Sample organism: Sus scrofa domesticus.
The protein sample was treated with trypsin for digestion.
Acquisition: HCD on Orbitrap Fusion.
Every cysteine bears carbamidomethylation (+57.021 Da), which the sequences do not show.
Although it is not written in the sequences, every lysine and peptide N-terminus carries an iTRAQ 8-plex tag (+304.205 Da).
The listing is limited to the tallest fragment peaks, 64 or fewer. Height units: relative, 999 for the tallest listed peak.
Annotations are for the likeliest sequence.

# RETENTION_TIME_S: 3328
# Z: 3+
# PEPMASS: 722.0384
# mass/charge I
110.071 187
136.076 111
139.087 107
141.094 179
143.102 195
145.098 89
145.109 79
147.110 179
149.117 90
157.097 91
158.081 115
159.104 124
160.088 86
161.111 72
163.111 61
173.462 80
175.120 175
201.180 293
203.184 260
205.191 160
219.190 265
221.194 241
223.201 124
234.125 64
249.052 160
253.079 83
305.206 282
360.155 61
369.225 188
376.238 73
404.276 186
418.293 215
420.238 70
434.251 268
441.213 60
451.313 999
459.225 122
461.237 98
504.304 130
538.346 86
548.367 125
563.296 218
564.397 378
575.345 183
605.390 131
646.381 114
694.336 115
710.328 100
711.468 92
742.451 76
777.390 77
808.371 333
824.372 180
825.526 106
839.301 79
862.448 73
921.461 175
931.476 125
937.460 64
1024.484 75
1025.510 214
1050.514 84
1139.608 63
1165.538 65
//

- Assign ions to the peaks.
  434.251: b1 | 451.313: y1 | 563.296: b2 | 564.397: y2 | 710.328: b3 | 711.468: y3 | 824.372: b4 | 825.526: y4 | 937.460: b5

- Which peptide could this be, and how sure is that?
  EEM(+15.99)NLEDSANFIK
Probability correct: 99%
Not ruled out: none

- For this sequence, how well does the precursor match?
  The theoretical m/z is 722.0399, which gives an error of -2.1 ppm.